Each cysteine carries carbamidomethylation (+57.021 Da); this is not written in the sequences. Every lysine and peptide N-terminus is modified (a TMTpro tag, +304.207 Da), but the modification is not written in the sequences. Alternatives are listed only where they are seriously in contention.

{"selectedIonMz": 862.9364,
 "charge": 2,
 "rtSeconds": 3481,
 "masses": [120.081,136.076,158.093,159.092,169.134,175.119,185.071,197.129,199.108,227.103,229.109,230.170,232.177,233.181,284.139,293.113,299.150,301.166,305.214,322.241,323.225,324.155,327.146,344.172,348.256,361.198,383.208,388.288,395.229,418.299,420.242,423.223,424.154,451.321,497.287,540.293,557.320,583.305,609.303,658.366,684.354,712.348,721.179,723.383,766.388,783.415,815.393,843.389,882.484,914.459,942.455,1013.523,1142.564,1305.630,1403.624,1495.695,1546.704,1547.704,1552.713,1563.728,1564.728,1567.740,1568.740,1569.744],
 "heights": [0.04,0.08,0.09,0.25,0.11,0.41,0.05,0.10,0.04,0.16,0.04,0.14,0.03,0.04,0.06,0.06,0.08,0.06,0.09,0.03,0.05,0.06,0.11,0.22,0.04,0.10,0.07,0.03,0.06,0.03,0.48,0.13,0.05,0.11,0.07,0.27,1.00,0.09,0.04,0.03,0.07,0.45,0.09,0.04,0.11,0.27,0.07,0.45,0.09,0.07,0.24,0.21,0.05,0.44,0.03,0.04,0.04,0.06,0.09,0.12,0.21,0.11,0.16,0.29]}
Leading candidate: DYEMVPEPVWR
Confidence in the match: near certain, 99%
Not ruled out: none in contention
Modifications: only the fixed ones; Calculated mass: 1723.8564 Da; Precursor error: +1.1 ppm; Explained intensity: 73%; Bond coverage: 8 of 10; Order not fixed by the main ion series: P6-E7, P8-V9
Identified fragments: 136.08 imm(Y) | 158.09 y1-NH3 | 159.09 imm(W) | 169.13 int VP-CO | 175.12 y1 | 197.13 int VP | 199.11 int PE-CO | 227.10 int PE | 293.11 int YE | 305.21 cleaved tag | 324.16 int PEP | 344.17 y2-NH3 | 361.20 y2 | 383.21 y6-H2O++ | 420.24 b1 | 423.22 int VPEP | 424.15 int YEM | 540.29 y4-NH3 | 557.32 y4 | 583.31 b2 | 609.30 int PEPVW | 684.35 a3 | 712.35 b3 | 766.39 y6-NH3 | 783.42 y6 | 815.39 a4 | 843.39 b4 | 882.48 y7 | 914.46 a5 | 942.46 b5 | 1013.52 y8 | 1142.56 y9 | 1305.63 y10

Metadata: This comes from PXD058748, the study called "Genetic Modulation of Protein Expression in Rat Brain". The material is from Rattus norvegicus. Whole brain lysed in urea, Lys-C and trypsin digestion, 11-plex or 16-plex TMT labelling, offline basic reversed-phase fractionation, acidic LC-MS/MS on Orbitrap Fusion. Recorded for this sample: material: whole brain. Proteins were digested with trypsin. Instrument = Orbitrap Fusion; fragmentation = HCD.